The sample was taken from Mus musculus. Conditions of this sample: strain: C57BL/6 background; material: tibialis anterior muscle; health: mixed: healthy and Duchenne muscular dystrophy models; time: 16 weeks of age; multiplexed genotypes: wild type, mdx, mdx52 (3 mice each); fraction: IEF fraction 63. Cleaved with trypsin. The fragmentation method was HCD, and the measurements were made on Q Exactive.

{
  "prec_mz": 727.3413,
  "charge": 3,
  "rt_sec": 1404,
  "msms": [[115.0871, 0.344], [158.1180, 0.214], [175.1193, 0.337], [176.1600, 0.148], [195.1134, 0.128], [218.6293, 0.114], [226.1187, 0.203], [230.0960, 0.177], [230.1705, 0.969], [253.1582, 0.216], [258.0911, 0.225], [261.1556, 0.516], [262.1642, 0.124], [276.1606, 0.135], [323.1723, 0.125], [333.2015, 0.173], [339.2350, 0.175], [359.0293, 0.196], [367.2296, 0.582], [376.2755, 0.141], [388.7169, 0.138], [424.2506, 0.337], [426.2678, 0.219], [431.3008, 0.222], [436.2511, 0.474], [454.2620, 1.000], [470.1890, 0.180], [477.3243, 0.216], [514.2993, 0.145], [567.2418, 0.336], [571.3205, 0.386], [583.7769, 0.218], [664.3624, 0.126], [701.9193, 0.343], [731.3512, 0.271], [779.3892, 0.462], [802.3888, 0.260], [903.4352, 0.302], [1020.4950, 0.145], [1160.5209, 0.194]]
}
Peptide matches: {"(tmt)-HSPPQEDPC(cam)TAC(cam)GPLER": "99%"}
Modified residues: a TMT 6/10/11-plex tag on the N-terminus, carbamidomethylation on C9 and carbamidomethylation on C12; Monoisotopic mass: 2178.9989 Da; Share of listed intensity explained: 64%; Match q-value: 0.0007; From protein: Sphingomyelin phosphodiesterase 2 (Smpd2, O70572); Taxon: Mus musculus; Neutral mass: 2179.002 Da; Stretches of unproven order: P4-Q5, E6-D7, P8-C9, P14-E16
Peak identities: y1+ +R = 175.1193 | y4+ +PLE = 514.2993 | y5+ +G = 571.3205 | y6+ +C(cam) = 731.3512 | y7+ +A = 802.3888 | y8+ +T = 903.4352 | y10+ +PC(cam) = 1160.5209 | b1+ +(tmt)-H = 367.2296 | b2+ +S = 454.2620 | b3++ +P = 276.1606 | b5++ +PQ = 388.7169 | b7+ +ED = 1020.4950 | b2-H2O+ = 436.2511 | b2-H2O++ = 218.6293 | a1+ = 339.2350 | a2+ = 426.2678 | int. PP = 195.1134 | int. PQ = 226.1187 | int. PC(cam)-CO = 230.0960 | int. PC(cam) = 258.0911 | int. PPQ = 323.1723 | int. PQED = 470.1890 | int. PPQED = 567.2418 | tag ion = 230.1705